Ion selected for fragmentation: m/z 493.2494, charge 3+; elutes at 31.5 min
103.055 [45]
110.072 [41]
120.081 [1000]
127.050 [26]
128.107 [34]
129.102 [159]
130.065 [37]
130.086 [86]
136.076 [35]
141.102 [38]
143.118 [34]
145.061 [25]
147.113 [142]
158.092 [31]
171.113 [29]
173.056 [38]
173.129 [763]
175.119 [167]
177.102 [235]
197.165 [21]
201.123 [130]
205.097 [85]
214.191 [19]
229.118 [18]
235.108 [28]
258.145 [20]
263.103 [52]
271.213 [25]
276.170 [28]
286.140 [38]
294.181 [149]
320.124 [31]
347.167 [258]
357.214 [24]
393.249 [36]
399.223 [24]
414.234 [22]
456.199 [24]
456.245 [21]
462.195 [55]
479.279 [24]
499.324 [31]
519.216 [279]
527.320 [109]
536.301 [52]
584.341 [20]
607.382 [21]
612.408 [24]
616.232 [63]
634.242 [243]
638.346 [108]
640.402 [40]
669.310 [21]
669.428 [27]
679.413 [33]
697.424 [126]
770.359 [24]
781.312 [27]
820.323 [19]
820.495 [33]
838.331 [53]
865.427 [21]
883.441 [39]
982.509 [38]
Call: KLDLGIGFDGDGDR
Chance of being right: 70%
Alternatives: KLDLGLGFDGDGDR (25%)
Peak annotations under the best match:
103.055 [45] = ?
110.072 [41] = ?
120.081 [1000] = Imm-F
127.050 [26] = ?
128.107 [34] = ?
129.102 [159] = ?
130.065 [37] = ?
130.086 [86] = ?
136.076 [35] = ?
141.102 [38] = ?
143.118 [34] = int. LG-CO
145.061 [25] = int. DG-CO
147.113 [142] = ?
158.092 [31] = y1-NH3
171.113 [29] = int. LG
173.056 [38] = int. DG
173.129 [763] = ?
175.119 [167] = y1
177.102 [235] = int. GF-CO
197.165 [21] = ?
201.123 [130] = int. LD-CO
205.097 [85] = int. GF
214.191 [19] = a2
229.118 [18] = int. LD
235.108 [28] = int. FD-CO
258.145 [20] = ?
263.103 [52] = int. FD
271.213 [25] = ?
276.170 [28] = ?
286.140 [38] = int. DLG
294.181 [149] = ?
320.124 [31] = int. GFD
347.167 [258] = y3
357.214 [24] = b3
393.249 [36] = ?
399.223 [24] = int. LDLG
414.234 [22] = b8-NH3 2+
456.199 [24] = ?
456.245 [21] = ?
462.195 [55] = y4
479.279 [24] = ?
499.324 [31] = a5
519.216 [279] = y5
527.320 [109] = b5
536.301 [52] = ?
584.341 [20] = ?
607.382 [21] = ?
612.408 [24] = a6
616.232 [63] = y6-H2O
634.242 [243] = y6
638.346 [108] = ?
640.402 [40] = b6
669.310 [21] = ?
669.428 [27] = a7
679.413 [33] = b7-H2O
697.424 [126] = b7
770.359 [24] = ?
781.312 [27] = y7
820.323 [19] = y8-H2O
820.495 [33] = ?
838.331 [53] = y8
865.427 [21] = ?
883.441 [39] = ?
982.509 [38] = ?

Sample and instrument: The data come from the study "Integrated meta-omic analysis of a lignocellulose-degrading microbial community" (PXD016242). The sample: organism: SEM1b microbial consortium (Ruminiclostridium thermocellum, Coprothermobacter proteolyticus, Methanothermobacter thermautotrophicus and others); material: cells from culture; medium: spruce cellulose medium; time: 38 h. The protease here was trypsin. Fragmentation by HCD; spectra measured on Q Exactive.